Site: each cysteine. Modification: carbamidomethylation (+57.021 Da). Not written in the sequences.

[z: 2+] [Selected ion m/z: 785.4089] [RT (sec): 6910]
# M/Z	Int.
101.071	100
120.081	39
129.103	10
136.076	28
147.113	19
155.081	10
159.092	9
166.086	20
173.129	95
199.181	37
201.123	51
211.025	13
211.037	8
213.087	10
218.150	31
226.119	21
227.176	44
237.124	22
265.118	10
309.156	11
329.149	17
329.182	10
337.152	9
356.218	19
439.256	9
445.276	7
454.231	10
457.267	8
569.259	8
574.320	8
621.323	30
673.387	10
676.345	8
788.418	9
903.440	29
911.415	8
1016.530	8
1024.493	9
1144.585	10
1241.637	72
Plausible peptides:
1) SLQPGALDDVENLAK (high)
Formula: C67H112N18O25; Calculated monoisotopic mass: 1568.8046 Da; Error: -0.9 ppm; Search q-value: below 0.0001; Protein match: Chondroadherin (CHAD, O15335); Protein's organism: Homo sapiens; Specificity: one end was not made by the enzyme; Order not shown by the fragments: S1-L2, G5-A6, N12-L13
Peak labels: Imm-Q (101.071); y1-H2O (129.103); y1 (147.113); int. PG (155.081); a2 (173.129); b2 (201.123); y2 (218.150); int. QP (226.119); b3 (329.182); y4 (445.276); int. PGALD (454.231); int. PGALDD (569.259); y5 (574.320); y12++ (621.323); y6 (673.387); y13-H2O++ (676.345); y7 (788.418); y8 (903.440); y9 (1016.530); y11 (1144.585); y12 (1241.637)

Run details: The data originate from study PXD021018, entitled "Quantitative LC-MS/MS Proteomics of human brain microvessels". Source species: Homo sapiens. Conditions of this sample: material: brain microvessels; extract: tryptic peptides (FASP). The proteins were cleaved with trypsin. Instrument and fragmentation method: Q Exactive HF, HCD.